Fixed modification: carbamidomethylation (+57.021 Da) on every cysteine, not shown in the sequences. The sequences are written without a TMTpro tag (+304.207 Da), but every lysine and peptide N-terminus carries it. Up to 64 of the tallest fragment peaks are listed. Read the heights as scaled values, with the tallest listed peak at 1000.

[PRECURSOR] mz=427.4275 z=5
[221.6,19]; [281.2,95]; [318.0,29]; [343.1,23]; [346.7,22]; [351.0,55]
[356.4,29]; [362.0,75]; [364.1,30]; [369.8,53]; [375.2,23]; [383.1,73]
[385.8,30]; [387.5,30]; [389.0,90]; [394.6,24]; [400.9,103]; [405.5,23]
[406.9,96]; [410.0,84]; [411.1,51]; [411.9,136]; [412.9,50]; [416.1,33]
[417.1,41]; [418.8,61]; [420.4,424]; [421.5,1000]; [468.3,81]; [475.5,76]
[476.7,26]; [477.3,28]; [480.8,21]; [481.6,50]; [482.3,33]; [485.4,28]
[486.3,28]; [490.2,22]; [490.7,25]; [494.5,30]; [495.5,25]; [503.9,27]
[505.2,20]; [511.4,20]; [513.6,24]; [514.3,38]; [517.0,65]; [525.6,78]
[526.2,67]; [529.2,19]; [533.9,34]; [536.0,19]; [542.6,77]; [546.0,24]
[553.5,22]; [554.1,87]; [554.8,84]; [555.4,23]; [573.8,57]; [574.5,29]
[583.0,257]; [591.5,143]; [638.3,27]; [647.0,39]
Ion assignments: [(421.5, "y4++"), (529.2, "b2+"), (468.3, "b5++"), (554.1, "b7++"), (583.0, "b8++")]
Ranked matches:
#1 HSYENDGGQPHKR	confident
Modifications: only the fixed ones
Chemical formula: C79[13C]14H143N25[15N]4O28
Theoretical neutral mass: 2132.1008 Da
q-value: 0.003
Source protein: Nuclear cap-binding protein subunit 1 (Ncbp1, Q3UYV9)
Position in protein: 6-18
Residues whose order the peaks leave open: H1-S2, Y3-N5, D6-G7, P10-R13

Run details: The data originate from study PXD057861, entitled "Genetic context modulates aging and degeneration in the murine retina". Species of origin: Mus musculus. Recorded for this sample: material: retina; mixed conditions: nine mouse strains at 4, 12 and 18 months, both sexes, plus pooled carrier channel. The proteins were cleaved with trypsin. Setup: Orbitrap Eclipse, CID. MS2 resolution: low (0.5 m/z tolerance).